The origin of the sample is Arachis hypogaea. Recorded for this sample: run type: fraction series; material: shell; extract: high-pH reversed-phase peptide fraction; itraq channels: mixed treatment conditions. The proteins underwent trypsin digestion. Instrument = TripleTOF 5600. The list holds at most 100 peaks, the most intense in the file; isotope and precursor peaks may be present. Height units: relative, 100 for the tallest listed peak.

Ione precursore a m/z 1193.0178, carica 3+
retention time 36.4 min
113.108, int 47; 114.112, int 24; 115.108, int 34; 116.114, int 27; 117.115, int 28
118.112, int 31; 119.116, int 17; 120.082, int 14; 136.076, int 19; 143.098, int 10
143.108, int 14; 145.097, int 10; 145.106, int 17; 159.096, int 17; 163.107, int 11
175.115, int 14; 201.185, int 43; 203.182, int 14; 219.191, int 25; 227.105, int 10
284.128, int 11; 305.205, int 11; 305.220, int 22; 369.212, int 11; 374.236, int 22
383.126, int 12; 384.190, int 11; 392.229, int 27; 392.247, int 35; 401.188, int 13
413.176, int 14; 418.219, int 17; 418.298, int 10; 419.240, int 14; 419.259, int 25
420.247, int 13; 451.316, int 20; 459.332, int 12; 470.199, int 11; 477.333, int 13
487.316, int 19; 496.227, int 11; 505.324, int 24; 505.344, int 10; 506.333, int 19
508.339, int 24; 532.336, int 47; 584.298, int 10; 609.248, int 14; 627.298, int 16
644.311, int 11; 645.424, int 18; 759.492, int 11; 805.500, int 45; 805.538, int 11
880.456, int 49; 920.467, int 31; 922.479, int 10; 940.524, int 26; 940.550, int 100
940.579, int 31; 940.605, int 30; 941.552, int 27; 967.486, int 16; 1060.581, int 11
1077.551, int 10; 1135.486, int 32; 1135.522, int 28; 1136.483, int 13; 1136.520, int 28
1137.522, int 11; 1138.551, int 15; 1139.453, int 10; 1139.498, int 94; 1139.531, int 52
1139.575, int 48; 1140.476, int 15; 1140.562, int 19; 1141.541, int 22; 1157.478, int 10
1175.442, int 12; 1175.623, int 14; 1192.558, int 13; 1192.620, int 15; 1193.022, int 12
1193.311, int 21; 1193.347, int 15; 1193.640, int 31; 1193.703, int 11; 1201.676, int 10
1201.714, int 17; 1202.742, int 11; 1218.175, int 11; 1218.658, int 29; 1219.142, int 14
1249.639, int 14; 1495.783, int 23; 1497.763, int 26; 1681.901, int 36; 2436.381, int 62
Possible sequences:
  (itraq8)-SLPYDSPGQTFVAFEK(itraq8)PEGLPTVGK(itraq8), 0.90
Monoisotopic mass: 3575.9644 Da
Precursor mass error: +18.8 ppm
Intensity explained: 24%
Cleavages seen: 10 of 24
Neutral mass: 3576.032 Da
Residues the ladder does not order: P3-D5, P7-Q9, T10-F11, V12-K16, P17-L20, P21-V23
Fragment assignments: 880.46: b5, 113.11: tag reporter, 805.50: y5, 392.25: b1, 115.11: tag reporter, 118.11: tag reporter, 117.12: tag reporter, 116.11: tag reporter, 1497.76: b11, 508.34: y2, 505.32: b2, 114.11: tag reporter, 451.32: y1, 136.08: imm. Y, 487.32: b2-H2O, 1201.71: y9, 119.12: tag reporter, 967.49: b6, 1249.64: b9, 477.33: a2